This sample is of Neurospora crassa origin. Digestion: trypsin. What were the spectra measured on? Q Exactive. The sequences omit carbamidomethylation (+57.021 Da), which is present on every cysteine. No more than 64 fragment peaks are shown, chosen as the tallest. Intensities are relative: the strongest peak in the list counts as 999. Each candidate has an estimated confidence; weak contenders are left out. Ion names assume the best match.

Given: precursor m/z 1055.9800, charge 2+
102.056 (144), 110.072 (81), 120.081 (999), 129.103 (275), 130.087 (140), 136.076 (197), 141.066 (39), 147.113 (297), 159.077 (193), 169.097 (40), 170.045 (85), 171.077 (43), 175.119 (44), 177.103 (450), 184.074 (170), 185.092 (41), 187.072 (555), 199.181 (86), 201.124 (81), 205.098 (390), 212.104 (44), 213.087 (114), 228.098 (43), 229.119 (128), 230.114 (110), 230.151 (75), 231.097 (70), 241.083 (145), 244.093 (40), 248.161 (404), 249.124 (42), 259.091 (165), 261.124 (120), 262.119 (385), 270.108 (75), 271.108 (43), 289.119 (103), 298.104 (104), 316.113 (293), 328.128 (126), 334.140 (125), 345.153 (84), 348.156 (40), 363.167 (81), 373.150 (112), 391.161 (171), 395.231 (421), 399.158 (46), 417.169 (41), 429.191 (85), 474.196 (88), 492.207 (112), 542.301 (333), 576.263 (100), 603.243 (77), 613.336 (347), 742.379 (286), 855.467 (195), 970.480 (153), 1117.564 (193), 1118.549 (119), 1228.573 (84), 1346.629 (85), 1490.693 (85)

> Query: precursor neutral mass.
Computed: 2109.945 Da. Method: (m/z − 1.00728) × 2.

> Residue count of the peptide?
Residues: 19.

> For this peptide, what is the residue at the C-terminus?
The residue is lysine (K).

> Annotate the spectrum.
- Imm-F, 120.08
- int. GE, 187.07
- a2, 177.10
- y3, 395.23
- y2, 248.16
- b2, 205.10
- b3, 262.12
- y5, 613.34
- y4, 542.30
- y1, 147.11
- int. GEE, 316.11
- y6, 742.38
- y1-H2O, 129.10
- y7, 855.47
- y9, 1117.56
- int. TG, 159.08
- b4, 391.16
- int. EE, 259.09
- y8, 970.48
- int. EE-H2O, 241.08
- Imm-E, 102.06
- y1-NH3, 130.09
- int. DI, 229.12
- int. FGE, 334.14
- int. ET-H2O, 213.09
- int. TQFD, 492.21
- b4-H2O, 373.15
- int. TQ, 230.11
- int. GEE-H2O, 298.10
- y10-NH3, 1228.57
- int. DI-CO, 201.12
- a4, 363.17
- b6-H2O, 603.24
- y2-H2O, 230.15
- int. ET, 231.10
- int. TQ-H2O, 212.10
- int. FT, 249.12
- int. EAF, 348.16
- int. TG-H2O, 141.07

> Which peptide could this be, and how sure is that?
GFGEETGSTQFDIEAFFTK
Chance of being right: 98%

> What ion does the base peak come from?
The peak at m/z 120.081 is assigned to Imm-F, which represents the immonium ion of phenylalanine.

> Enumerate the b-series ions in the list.
b2, b3 and b4.